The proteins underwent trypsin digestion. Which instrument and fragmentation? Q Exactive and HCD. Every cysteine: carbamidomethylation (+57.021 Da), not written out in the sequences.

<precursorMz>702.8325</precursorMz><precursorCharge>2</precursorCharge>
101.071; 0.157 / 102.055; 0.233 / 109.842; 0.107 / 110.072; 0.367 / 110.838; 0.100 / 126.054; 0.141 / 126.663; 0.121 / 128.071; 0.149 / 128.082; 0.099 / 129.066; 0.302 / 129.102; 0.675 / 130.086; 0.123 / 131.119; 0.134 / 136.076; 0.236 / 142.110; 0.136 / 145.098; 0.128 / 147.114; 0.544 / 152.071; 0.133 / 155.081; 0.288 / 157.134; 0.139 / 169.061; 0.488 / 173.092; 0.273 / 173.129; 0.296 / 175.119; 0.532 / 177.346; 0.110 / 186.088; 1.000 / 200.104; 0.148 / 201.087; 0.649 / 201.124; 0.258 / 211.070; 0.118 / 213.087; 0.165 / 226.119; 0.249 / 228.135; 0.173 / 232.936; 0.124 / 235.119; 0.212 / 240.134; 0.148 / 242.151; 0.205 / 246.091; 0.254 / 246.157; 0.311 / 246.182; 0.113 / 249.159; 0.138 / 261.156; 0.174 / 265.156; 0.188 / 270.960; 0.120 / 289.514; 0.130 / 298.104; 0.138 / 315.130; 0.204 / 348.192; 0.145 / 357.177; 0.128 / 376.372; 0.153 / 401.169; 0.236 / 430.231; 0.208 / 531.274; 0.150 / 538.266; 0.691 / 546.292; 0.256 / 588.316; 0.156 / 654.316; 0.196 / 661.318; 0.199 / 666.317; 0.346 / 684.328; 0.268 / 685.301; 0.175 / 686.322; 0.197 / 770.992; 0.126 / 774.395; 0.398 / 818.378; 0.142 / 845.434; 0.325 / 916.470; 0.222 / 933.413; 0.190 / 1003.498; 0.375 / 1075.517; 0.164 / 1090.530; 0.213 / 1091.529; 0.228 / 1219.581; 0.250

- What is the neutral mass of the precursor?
  1403.650 Da = 2 × (m/z − 1.00728).

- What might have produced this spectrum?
  GQESSAALN(deam)GEVNK, firm, 99%

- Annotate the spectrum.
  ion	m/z
imm Q	101.071
imm E	102.055
y1-H2O	129.102
y1-NH3	130.086
y1	147.114
b2-NH3	169.061
b2	186.088
y2	261.156
b3-NH3	298.104
b3	315.130
int ALN(deam)G	357.177
int N(deam)GEV	401.169
y5	546.292
y6	661.318
y7	774.395
y8	845.434
y9	916.470
y10	1003.498
y11	1090.530
y11+i	1091.529
y12	1219.581

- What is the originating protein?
  RIKEN cDNA D430041D05 gene (D430041D05Rik, A0A2R8VKG2), residues 1631 to 1644 (not unique: other genes encoding it, 1).